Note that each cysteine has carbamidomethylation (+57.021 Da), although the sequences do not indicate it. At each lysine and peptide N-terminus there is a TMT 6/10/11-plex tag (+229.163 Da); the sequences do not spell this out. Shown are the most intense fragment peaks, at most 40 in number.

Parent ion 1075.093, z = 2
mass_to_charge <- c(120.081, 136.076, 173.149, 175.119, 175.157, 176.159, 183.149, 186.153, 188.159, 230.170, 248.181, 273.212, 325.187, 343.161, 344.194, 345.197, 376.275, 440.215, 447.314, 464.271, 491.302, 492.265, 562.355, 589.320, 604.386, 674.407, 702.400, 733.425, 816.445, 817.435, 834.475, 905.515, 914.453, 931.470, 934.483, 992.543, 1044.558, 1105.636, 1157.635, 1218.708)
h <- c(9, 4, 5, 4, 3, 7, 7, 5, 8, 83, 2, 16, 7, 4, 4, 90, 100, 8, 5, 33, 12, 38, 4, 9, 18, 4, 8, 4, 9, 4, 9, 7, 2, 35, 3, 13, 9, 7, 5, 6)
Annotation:
m/z 376.275: y(1)
m/z 491.302: y(2)
m/z 604.386: y(3)
m/z 733.425: y(4)
m/z 834.475: y(5)
m/z 905.515: y(6)
m/z 992.543: y(7)
m/z 1105.636: y(8)
m/z 1218.708: y(9)
m/z 345.197: b(1)
m/z 492.265: b(2)
m/z 589.320: b(3)
m/z 702.400: b(4)
m/z 816.445: b(5)
m/z 931.470: b(6)
m/z 1044.558: b(7)
m/z 1157.635: b(8)
m/z 914.453: b(6)-NH3
m/z 464.271: a(2)
m/z 674.407: a(4)
m/z 325.187: int(PLN)
m/z 343.161: int(LND)
m/z 440.215: int(PLND)
m/z 120.081: immonium F
m/z 230.170: intact tag
Sequences that fit:
1. DFPLNDLLSATELDK (firm)
Mods: only the fixed ones
Formula: C91[13C]8H159N19[15N]2O31
Monoisotopic mass: 2148.1720 Da
Intensity explained: 87%
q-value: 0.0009
Protein match: Cytoplasmic dynein 1 heavy chain 1 (Dync1h1, Q9JHU4)
Position in protein: 336-350
Species: Mus musculus
Precursor neutral mass: 2148.171 Da
Order not fixed by the main ion series: none

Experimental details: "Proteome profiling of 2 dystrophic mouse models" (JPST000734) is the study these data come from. Organism: Mus musculus. Experimental condition: strain: C57BL/6 background; material: tibialis anterior muscle; health: mixed: healthy and Duchenne muscular dystrophy models; time: 16 weeks of age; multiplexed genotypes: wild type, mdx, mdx52 (3 mice each); fraction: IEF fraction 07. Protease for the digest: trypsin. Recorded with HCD fragmentation (instrument: Q Exactive).